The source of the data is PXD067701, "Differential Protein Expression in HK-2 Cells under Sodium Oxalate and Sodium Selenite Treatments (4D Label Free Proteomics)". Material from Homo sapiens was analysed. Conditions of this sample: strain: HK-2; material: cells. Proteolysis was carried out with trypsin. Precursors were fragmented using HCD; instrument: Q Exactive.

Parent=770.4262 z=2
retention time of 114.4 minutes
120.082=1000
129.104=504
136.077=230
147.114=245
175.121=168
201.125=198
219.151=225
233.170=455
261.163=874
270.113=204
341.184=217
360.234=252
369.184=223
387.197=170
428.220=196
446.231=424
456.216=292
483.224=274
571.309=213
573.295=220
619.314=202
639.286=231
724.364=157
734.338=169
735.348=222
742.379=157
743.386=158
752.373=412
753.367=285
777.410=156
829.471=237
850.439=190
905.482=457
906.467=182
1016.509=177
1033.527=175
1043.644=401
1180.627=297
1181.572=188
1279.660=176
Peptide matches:
#1 FLVFQGAVESIAMK (prob. 0.90)
Formula: C72H114N16O19S
Mass error: +13.7 ppm
Matched intensity: 43%
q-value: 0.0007
Observed mass: 1538.838 Da
Termini: one end was not made by the enzyme
Stretches of unproven order: F1-L2, G6-A7, V8-M13
Ion assignments: 147.114 (y1), 777.410 (y7), 905.482 (y9), 1033.527 (y10), 1180.627 (y11), 1279.660 (y12), 261.163 (b2), 360.234 (b3), 129.104 (y1-H2O), 1016.509 (y10-NH3), 233.170 (a2), 120.082 (imm. F)